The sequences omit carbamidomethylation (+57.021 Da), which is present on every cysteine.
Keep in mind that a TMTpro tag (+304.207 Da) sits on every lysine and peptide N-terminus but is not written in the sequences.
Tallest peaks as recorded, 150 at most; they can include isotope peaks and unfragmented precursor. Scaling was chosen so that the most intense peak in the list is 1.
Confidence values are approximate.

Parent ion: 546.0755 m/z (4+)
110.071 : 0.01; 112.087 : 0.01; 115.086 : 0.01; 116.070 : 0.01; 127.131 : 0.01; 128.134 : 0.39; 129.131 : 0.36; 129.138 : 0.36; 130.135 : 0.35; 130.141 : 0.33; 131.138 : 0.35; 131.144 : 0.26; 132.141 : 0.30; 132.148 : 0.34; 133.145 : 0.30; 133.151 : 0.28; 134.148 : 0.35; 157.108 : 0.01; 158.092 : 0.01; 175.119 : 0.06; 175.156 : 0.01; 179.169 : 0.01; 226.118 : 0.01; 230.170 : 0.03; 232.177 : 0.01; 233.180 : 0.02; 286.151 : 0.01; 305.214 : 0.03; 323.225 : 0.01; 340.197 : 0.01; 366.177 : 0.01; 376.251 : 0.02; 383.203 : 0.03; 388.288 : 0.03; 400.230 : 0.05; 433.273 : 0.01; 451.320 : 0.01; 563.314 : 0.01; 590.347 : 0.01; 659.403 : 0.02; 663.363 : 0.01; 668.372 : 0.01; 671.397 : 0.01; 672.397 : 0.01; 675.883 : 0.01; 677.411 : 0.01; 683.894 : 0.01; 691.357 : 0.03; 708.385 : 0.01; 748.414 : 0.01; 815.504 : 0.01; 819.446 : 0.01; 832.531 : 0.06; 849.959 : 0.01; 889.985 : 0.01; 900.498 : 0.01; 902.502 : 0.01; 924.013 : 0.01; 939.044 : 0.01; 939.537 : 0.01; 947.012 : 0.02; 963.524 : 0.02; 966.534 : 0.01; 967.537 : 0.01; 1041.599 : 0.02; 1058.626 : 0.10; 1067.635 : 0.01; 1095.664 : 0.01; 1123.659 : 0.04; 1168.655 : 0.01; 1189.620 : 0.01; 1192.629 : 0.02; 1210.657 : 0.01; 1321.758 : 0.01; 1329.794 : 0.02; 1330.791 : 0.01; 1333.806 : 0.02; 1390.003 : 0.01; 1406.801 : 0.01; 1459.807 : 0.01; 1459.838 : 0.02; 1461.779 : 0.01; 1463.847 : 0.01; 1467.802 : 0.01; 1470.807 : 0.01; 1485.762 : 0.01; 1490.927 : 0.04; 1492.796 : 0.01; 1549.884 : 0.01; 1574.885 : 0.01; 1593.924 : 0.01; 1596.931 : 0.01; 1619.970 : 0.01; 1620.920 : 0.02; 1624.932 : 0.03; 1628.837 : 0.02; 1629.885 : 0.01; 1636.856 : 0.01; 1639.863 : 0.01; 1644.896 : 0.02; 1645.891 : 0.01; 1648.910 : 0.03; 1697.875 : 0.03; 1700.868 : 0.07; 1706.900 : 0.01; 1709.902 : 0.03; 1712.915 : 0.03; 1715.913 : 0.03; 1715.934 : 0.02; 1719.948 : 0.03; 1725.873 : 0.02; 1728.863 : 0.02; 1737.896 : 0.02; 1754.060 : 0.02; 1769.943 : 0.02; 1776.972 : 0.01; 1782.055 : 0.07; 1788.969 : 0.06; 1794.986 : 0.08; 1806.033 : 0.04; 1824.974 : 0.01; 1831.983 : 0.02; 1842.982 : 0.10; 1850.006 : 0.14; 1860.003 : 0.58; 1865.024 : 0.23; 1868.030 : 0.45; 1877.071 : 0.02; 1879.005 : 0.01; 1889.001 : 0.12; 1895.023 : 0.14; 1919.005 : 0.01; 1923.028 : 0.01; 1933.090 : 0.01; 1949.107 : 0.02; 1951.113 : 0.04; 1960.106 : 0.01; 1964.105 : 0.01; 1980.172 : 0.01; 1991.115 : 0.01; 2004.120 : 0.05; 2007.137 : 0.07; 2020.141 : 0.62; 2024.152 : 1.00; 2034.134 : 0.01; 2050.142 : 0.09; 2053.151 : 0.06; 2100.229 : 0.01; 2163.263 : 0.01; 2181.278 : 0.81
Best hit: AGEEKPEKPQR
Posterior probability: 90%
Modified residues: only the fixed ones | Precursor error: -0.3 ppm | Share of listed intensity explained: 52% | Backbone bonds with an ion: 8 of 10 | Residues the ladder does not order: P6-E7, P9-Q10
Assignments: 112.09 immonium R-NH3, 127.13 reporter ion, 128.13 reporter ion, 129.13 reporter ion, 129.14 reporter ion, 130.14 reporter ion, 130.14 reporter ion, 131.14 reporter ion, 131.14 reporter ion, 132.14 reporter ion, 132.15 reporter ion, 133.15 reporter ion, 133.15 reporter ion, 134.15 reporter ion, 157.11 y1-H2O+, 158.09 y1-NH3+, 175.12 y1+, 286.15 y2-NH3+, 305.21 tag ion, 376.25 b1+, 383.20 y3-NH3+, 400.23 y3+, 433.27 b2+, 663.36 a4+, 691.36 b4+, 815.50 y4-NH3+, 832.53 y4+, 1041.60 y6-NH3+, 1058.63 y6+, 1095.66 a5+, 1123.66 b5+, 1490.93 y7+, 1619.97 y8+, 1754.06 a8+, 1782.06 b8+, 1806.03 y10+, 2181.28 precursor+

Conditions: The sample derives from Rattus norvegicus. The sample: material: hippocampus; time: aged (70 weeks old at start); tmt mix: ethanol gavage and water gavage rats; fraction: 2. Protease for the digest: trypsin. Measurements were performed with Q Exactive HF as the instrument.